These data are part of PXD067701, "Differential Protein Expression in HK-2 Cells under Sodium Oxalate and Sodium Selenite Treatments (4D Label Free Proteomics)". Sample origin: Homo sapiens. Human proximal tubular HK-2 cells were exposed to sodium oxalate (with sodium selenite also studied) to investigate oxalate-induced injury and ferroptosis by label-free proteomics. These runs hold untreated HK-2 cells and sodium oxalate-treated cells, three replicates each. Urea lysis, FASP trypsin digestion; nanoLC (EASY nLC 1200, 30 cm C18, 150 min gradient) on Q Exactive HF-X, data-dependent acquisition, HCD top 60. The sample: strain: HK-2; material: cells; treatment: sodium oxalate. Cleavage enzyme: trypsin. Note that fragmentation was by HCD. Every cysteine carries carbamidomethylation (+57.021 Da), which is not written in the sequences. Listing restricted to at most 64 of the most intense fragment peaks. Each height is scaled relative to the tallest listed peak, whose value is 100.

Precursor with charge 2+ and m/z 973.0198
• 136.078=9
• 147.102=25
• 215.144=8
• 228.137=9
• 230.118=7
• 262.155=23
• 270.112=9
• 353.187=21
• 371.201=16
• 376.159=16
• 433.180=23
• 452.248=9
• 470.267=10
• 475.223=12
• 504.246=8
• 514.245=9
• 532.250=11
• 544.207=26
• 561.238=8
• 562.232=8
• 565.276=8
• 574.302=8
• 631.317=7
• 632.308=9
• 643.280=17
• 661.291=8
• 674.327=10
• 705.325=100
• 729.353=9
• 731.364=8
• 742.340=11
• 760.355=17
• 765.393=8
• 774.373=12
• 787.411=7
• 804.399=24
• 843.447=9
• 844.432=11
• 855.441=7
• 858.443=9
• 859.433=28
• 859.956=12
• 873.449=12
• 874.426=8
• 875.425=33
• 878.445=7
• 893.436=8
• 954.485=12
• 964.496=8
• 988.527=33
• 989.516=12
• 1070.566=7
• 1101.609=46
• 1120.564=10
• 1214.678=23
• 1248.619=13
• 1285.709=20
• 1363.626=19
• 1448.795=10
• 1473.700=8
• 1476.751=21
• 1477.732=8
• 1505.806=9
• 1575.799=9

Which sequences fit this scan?
VAGPN(deam)GYAILLAVPGSSDSR
How sure: very likely

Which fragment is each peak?
Y immonium 136.078, b3 228.137, y2 262.155, int. GPN(deam) 270.112, int. PN(deam)GY 433.180, b7-NH3 643.280, y7 705.325, y8 804.399, b9 844.432, y17^2 859.433, y9 875.425, precursor-NH3^2 964.496, y10 988.527, y11 1101.609, y12 1214.678, y13 1285.709, y14 1448.795, y15 1505.806

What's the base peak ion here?
The peak at m/z 705.325 is y7: the last 7 residues (PGSSDSR), charge 1+.

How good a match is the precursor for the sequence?
Theoretical m/z = 973.0049, thus error = +15.3 ppm.

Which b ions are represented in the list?
b3 and b9.